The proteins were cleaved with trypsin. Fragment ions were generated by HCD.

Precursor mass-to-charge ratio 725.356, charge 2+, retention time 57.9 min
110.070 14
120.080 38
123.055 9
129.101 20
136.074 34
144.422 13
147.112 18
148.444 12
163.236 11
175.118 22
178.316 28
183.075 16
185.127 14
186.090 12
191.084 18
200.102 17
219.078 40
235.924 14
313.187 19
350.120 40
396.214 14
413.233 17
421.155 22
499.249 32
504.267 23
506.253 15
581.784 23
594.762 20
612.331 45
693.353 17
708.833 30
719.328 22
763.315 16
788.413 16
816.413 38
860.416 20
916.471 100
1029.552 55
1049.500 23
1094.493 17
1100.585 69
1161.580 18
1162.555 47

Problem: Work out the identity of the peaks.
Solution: 147.112 (y1 +K), 504.267 (y4 +DLE), 788.413 (y7 +NGI), 916.471 (y9 +GA), 1029.552 (y10 +I), 1100.585 (y11 +A), 219.078 (b2 +M(ox)A), 350.120 (b3 +M), 421.155 (b4 +A), 129.101 (y1-H2O), 191.084 (a2), 693.353 (p-CH4SO^2+), 313.187 (internal AIGA)

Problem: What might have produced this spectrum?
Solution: M(ox)AMAIGANGIDLEK 0.95

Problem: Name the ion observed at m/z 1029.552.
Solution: The identity of the m/z 1029.552 peak is y10: the last 10 residues (IGANGIDLEK), charge 1+.